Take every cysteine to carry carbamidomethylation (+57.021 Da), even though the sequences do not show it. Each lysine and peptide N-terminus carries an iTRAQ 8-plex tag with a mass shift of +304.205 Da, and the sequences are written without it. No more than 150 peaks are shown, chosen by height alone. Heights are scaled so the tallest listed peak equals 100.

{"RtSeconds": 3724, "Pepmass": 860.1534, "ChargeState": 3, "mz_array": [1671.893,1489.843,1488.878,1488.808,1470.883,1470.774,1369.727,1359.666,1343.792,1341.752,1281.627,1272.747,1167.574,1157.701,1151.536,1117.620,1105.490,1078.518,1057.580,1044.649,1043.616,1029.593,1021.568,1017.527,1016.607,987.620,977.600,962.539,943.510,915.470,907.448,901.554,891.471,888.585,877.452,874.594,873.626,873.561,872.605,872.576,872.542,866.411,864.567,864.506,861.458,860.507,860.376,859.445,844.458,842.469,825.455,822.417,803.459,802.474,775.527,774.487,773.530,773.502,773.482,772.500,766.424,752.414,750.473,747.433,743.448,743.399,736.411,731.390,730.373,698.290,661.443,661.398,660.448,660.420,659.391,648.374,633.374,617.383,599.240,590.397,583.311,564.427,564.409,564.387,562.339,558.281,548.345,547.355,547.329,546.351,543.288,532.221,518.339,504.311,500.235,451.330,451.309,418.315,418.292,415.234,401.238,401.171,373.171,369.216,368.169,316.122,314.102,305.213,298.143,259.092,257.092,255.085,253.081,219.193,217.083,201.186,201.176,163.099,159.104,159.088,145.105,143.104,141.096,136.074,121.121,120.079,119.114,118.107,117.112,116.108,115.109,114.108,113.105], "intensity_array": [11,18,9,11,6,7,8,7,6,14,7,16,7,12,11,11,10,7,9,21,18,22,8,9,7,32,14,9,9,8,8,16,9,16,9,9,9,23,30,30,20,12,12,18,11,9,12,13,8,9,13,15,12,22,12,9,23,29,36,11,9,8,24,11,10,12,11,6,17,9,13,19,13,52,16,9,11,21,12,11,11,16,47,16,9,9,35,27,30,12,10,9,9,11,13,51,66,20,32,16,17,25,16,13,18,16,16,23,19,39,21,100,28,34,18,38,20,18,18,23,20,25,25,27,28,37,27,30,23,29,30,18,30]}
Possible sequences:
  LELLVDGIDSEILNWIK (0.99)
Chemical formula: C105[13C]14H196N26[15N]2O34
Calculated mass: 2577.4879 Da
Cleavages seen: 14 of 16
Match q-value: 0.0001
Explained peaks:
y1 +K: 451.31
y2 +I: 564.41
y3 +W: 750.47
y4 +N: 864.51
y5 +L: 977.60
b1 +L: 418.29
b2 +E: 547.33
b3 +L: 660.42
b4 +L: 773.50
b5 +V: 872.58
b6 +D: 987.62
b8 +GI: 1157.70
b9 +D: 1272.75
b11 +SE: 1488.81
b10-H2O: 1341.75
b11-H2O: 1470.77
intact tag: 305.21
reporter ion: 113.11
reporter ion: 114.11
reporter ion: 115.11
reporter ion: 116.11
reporter ion: 117.11
reporter ion: 118.11
reporter ion: 119.11
reporter ion: 121.12

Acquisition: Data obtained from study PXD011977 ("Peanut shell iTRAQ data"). The biological material was derived from Arachis hypogaea. Recorded for this sample: run type: fraction series; material: shell; extract: high-pH reversed-phase peptide fraction; itraq channels: mixed treatment conditions. Cleaved with trypsin. Measurements were performed with TripleTOF 5600 as the instrument.